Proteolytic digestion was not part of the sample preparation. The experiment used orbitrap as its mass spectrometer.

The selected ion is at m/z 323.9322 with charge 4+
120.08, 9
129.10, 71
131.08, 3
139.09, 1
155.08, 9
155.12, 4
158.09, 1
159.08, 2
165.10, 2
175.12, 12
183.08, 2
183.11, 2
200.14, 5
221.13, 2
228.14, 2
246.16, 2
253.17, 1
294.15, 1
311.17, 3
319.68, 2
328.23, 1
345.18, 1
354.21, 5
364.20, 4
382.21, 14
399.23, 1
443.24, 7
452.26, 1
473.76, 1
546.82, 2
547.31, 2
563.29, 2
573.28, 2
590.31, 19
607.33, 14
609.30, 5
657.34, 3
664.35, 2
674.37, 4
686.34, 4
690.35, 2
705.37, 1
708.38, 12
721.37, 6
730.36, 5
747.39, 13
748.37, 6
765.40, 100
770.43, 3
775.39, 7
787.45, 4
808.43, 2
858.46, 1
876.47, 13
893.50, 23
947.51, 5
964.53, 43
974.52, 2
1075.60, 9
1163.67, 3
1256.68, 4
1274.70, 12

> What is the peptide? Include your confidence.
EAKAKGTFRER
Certainty: high

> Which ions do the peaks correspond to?
  175.12 y1
  607.33 y4
  708.38 y5
  765.40 y6
  893.50 y7
  964.53 y8
  546.82 y9(2+)
  1163.67 y10
  158.09 y1-NH3
  443.24 y3-NH3
  590.31 y4-NH3
  747.39 y6-H2O
  748.37 y6-NH3
  876.47 y7-NH3
  947.51 y8-NH3
  473.76 y8-H2O(2+)
  1075.60 y9-NH3
  183.08 b2-H2O
  311.17 b3-H2O
  382.21 b4-H2O
  131.08 GT-CO internal
  159.08 GT internal
  200.14 AK internal
  328.23 KAK internal
  120.08 imm(F)

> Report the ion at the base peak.
The signal at m/z 765.40 is annotated y6: the last 6 residues (GTFRER), charge 1+.